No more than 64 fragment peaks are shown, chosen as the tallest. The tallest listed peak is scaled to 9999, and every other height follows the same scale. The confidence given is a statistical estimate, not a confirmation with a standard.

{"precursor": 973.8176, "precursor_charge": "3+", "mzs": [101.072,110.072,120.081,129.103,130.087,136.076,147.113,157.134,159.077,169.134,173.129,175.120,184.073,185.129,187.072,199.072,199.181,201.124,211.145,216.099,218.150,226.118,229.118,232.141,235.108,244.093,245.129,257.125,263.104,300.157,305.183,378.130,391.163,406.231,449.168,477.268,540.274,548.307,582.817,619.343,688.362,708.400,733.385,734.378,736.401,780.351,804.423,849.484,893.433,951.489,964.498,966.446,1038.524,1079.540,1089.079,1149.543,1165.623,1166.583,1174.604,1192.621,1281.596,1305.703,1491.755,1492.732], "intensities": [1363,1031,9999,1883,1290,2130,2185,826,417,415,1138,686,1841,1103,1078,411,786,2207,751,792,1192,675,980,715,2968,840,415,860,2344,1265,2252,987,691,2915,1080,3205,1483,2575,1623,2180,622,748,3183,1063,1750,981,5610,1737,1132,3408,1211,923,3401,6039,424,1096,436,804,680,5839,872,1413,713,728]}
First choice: ISVGIEHIDDIIADFDQSFANAAATSAK
Match confidence: near certain
Monoisotopic mass: 2918.4298 Da; Precursor error: +0.4 ppm; Bonds covered: 18 of 27; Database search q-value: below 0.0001; Protein's organism: Neurospora crassa; Measured neutral mass: 2918.431 Da; Residues the ladder does not order: I1-S2, V3-H7, A13-D16
Fragment annotation: 101.072 is immonium Q, 110.072 is immonium H, 120.081 is immonium F, 129.103 is y1-18, 130.087 is y1-17, 147.113 is y1, 157.134 is int IA-28, 159.077 is int SA, 173.129 is a2, 185.129 is int IA, 187.072 is int AD, 201.124 is b2, 216.099 is int QS, 218.150 is y2, 229.118 is int ID, 235.108 is int SF, 244.093 is int DQ, 257.125 is int ANA, 263.104 is int DF, 300.157 is int GIE, 305.183 is y3, 378.130 is int DFD, 391.163 is int FDQ, 406.231 is y4, 449.168 is int ADFD, 477.268 is y5, 540.274 is b10^2, 548.307 is y6, 619.343 is y7, 733.385 is y8, 736.401 is b7, 804.423 is y9, 849.484 is b8, 951.489 is y10, 1038.524 is y11, 1079.540 is b10, 1166.583 is y12, 1174.604 is b11-18, 1192.621 is b11, 1305.703 is b12

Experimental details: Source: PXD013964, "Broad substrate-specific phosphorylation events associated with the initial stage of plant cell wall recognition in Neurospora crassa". Origin (species): Neurospora crassa. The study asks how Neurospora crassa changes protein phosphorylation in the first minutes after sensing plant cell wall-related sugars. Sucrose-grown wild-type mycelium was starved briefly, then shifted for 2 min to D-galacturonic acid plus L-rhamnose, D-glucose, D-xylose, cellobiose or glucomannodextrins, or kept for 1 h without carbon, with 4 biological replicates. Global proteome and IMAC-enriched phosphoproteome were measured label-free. Sample conditions: strain: FGSC 2489; genotype: wild type; medium: Vogel's salts, pre-grown on 2% sucrose; treatment: cellobiose; dose: 0.5%; time: 2 minute. Peptides were generated by digestion with trypsin. Acquisition instrument: Q Exactive.